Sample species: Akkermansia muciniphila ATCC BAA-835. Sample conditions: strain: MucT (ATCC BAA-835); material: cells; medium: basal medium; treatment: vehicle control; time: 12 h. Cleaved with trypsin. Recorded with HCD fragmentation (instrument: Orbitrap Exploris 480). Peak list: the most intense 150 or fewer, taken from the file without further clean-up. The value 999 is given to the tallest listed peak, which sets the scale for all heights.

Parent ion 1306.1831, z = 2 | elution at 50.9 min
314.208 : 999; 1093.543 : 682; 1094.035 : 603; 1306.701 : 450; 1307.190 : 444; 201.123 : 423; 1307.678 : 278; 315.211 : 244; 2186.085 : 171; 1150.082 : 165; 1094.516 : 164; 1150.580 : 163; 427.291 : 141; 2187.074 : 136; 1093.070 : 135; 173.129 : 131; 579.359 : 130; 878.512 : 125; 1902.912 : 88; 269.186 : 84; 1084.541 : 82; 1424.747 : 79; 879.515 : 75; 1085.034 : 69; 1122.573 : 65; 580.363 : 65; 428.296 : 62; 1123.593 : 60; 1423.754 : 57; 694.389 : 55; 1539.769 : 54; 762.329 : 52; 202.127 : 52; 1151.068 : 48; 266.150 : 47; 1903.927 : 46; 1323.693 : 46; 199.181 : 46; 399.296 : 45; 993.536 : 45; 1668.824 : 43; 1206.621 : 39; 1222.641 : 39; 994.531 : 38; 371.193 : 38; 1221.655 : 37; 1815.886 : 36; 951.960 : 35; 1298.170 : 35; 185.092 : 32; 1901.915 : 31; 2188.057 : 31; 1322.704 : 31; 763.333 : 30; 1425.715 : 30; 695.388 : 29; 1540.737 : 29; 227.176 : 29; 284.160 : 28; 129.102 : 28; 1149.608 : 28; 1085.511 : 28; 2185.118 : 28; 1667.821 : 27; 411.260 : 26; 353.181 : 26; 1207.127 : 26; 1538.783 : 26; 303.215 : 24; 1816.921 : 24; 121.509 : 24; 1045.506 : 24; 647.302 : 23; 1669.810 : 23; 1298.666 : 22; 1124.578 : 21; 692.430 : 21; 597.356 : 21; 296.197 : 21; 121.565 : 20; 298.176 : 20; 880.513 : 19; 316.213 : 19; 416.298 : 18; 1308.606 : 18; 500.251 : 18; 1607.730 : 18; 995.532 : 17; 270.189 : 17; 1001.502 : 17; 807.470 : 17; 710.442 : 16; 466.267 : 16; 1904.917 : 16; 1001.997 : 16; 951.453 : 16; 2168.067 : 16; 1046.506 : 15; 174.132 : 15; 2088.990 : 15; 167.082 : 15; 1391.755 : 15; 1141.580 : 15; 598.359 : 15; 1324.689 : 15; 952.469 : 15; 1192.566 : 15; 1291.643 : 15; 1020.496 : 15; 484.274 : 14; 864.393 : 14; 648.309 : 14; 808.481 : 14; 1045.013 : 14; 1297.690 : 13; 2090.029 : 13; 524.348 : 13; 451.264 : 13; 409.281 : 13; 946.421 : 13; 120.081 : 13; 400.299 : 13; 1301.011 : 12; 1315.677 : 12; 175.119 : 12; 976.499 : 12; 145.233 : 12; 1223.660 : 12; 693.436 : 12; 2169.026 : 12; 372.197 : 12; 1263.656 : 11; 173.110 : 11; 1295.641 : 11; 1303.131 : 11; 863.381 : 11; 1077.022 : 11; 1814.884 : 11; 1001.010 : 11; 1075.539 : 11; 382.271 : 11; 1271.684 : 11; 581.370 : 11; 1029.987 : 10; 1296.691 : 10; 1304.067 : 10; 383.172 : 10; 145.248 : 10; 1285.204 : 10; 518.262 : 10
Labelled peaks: 120.081 is F immonium, 129.102 is y1-H2O, 167.082 is internal-PS-H2O, 173.129 is a2, 174.132 is a2 M+1, 185.092 is internal-PS, 199.181 is internal-II-CO, 201.123 is b2, 202.127 is b2 M+1, 227.176 is internal-II, 266.150 is internal-PSV-H2O, 284.160 is internal-PSV, 296.197 is b3-H2O, 298.176 is internal-IPS, 303.215 is y2, 314.208 is b3, 315.211 is b3 M+1, 316.213 is b3 M+2, 371.193 is internal-PSVS, 372.197 is internal-PSVS M+1, 399.296 is a4, 400.299 is a4 M+1, 409.281 is b4-H2O, 411.260 is internal-IIPS, 416.298 is y3, 427.291 is b4, 428.296 is b4 M+1, 518.262 is internal-PSVSF, 524.348 is b5, 579.359 is y4, 580.363 is y4 M+1, 581.370 is y4 M+2, 647.302 is internal-PSVSFE, 648.309 is internal-PSVSFE M+1, 692.430 is b7-H2O, 693.436 is b7-H2O M+1, 694.389 is y5, 695.388 is y5 M+1, 710.442 is b7, 807.470 is y6, 808.481 is y6 M+1, 878.512 is y7, 879.515 is y7 M+1, 880.513 is y7 M+2, 951.453 is y16^2, 951.960 is y16^2 M+1, 952.469 is y16^2 M+2, 976.499 is y8-NH3, 993.536 is y8, 994.531 is y8 M+1, 995.532 is y8 M+2, 1001.010 is y17^2, 1084.541 is y19-NH3^2, 1085.034 is y19-NH3^2 M+1, 1122.573 is y9, 1221.655 is y10, 1297.690 is prec-NH3^2, 1322.704 is y11, 1423.754 is y12, 1424.747 is y12 M+1, 1538.783 is y13, 1667.821 is y14, 1668.824 is y14 M+1, 1814.884 is y15, 1901.915 is y16, 2168.067 is y19-NH3
Peptide call: SIIIPSVSFEDTTVEDAIDYLRK [very strong, 99%]
Molecular formula: C117H187N27O40; Calculated monoisotopic mass: 2610.3429 Da; Precursor error: +3.4 ppm; Intensity explained: 44%; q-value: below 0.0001; Source protein: Type II and III secretion system protein (Amuc_1098, B2UR39); Position in protein: 289-311; Residues the ladder does not order: S1-I2, R22-K23